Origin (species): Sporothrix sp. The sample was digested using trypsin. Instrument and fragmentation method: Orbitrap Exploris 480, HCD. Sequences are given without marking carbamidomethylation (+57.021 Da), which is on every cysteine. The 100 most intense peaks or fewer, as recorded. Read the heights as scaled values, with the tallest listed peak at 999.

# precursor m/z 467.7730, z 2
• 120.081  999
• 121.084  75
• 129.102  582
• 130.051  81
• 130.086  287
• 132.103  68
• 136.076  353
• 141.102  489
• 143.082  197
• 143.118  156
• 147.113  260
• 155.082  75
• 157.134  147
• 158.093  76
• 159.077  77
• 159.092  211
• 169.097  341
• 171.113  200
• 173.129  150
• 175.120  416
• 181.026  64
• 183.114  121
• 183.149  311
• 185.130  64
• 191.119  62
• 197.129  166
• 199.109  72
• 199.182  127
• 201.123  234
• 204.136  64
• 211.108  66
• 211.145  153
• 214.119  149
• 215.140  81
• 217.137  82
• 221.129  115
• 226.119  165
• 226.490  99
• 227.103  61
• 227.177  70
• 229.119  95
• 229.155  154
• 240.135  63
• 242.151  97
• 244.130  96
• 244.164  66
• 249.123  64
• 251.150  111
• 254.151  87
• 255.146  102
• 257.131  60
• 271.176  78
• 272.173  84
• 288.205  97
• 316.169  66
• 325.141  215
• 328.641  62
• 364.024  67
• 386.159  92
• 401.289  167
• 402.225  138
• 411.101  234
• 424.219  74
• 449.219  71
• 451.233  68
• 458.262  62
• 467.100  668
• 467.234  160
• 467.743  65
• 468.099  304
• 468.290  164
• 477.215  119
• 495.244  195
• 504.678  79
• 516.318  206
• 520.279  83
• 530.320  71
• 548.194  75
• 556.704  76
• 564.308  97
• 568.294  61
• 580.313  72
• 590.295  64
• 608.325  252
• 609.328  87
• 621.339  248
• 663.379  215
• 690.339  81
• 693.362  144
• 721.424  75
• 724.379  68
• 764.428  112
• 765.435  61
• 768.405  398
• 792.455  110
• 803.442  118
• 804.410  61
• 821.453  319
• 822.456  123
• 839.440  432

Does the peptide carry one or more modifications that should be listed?
No reportable modification.

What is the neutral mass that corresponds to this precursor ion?
It comes to 933.531 Da, via (m/z − 1.00728) × 2.

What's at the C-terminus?
Residue: arginine (R).

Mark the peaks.
175.12 → y(1)
288.21 → y(2)
401.29 → y(3)
516.32 → y(4)
663.38 → y(5)
764.43 → y(6)
821.45 → y(7)
171.11 → b(2)
158.09 → y(1)-NH3
271.18 → y(2)-NH3
803.44 → y(7)-H2O
402.23 → y(7)-H2O^2+
254.15 → b(3)-H2O
143.12 → a(2)
244.16 → a(3)
120.08 → Imm-F
121.08 → Imm-F isotope
765.44 → y(6) isotope
822.46 → y(7) isotope

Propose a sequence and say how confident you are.
LGTFDLLR (0.99)

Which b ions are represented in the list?
b2.